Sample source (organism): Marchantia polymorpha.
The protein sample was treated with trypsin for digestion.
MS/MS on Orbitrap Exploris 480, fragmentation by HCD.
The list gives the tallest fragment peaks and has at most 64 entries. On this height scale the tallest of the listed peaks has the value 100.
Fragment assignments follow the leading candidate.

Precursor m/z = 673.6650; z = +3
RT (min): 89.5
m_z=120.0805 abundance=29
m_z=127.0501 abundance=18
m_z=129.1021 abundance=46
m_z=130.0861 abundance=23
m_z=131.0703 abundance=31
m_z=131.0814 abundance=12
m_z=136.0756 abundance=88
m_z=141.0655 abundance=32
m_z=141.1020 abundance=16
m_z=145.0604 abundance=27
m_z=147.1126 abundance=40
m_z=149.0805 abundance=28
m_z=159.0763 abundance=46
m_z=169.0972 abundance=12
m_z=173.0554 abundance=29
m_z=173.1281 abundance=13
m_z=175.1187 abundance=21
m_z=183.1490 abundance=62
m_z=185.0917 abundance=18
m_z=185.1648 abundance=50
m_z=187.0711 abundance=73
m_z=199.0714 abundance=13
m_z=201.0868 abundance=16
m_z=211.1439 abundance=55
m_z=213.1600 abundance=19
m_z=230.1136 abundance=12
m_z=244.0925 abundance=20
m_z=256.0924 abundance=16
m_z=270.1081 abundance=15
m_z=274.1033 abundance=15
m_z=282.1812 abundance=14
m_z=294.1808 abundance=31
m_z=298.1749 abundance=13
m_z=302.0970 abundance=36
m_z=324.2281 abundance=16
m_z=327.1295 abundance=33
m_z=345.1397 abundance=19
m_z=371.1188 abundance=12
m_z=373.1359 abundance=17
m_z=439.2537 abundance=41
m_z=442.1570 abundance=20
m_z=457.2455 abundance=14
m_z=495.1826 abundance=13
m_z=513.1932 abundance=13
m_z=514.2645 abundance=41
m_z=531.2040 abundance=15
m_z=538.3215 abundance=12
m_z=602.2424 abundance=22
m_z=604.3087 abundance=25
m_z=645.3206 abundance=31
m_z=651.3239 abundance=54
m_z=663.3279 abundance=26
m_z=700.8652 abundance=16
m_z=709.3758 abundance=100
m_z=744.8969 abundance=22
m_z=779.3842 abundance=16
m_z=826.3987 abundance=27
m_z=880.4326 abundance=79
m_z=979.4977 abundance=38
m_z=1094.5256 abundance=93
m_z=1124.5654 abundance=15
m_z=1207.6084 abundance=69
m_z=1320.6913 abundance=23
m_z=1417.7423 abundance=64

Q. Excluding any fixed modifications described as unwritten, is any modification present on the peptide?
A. Yes, this peptide carries deamidation on N2.

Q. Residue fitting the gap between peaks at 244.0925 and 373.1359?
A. The spacing of 129.0434 matches glutamate (E), whose residue mass is 129.0426.

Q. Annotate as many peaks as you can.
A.
- y1 +K, 147.11
- y2 +F, 294.18
- y3 +Y, 457.25
- y4 +G, 514.26
- y5 +H, 651.32
- y6 +Q, 779.38
- y7 +T, 880.43
- y8 +V, 979.50
- y9 +D, 1094.53
- y10 +L, 1207.61
- y10 2+, 604.31
- y11 +L, 1320.69
- y12 +P, 1417.74
- y12 2+, 709.38
- y13 2+ +A, 744.90
- b2 +AN(deam), 187.07
- b3 +G, 244.09
- b4 +E, 373.14
- b6 +SA, 531.20
- b7 +A, 602.24
- y1-H2O, 129.10
- y1-NH3, 130.09
- y12-NH3 2+, 700.87
- b5-H2O, 442.16
- b6-H2O, 513.19
- a2, 159.08
- a4, 345.14
- internal AP-CO, 141.10
- internal N(deam)G-CO, 145.06
- internal AP, 169.10
- internal N(deam)G, 173.06
- internal PL-CO, 183.15
- internal PL, 211.14
- internal TQ, 230.11
- internal GES-H2O, 256.09
- internal GES, 274.10
- internal APL, 282.18
- internal N(deam)GE, 302.10
- internal PLL, 324.23
- internal PLLD, 439.25
- internal PLLDV, 538.32
- immonium F, 120.08
- immonium Y, 136.08

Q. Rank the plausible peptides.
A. AN(deam)GESAAPLLDVTQHGYFK
Probability correct: 98%
Could also be: -

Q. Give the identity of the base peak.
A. The ion at m/z 709.3758 is y12 2+, corresponding to the last 12 residues (PLLDVTQHGYFK), charge 2+.

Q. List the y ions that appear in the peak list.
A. y1, y2, y3, y4, y5, y6, y7, y8, y9, y10, y11, y12 and y13.

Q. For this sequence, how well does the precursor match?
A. Calculation gives m/z 673.6654, hence an error of -0.7 ppm.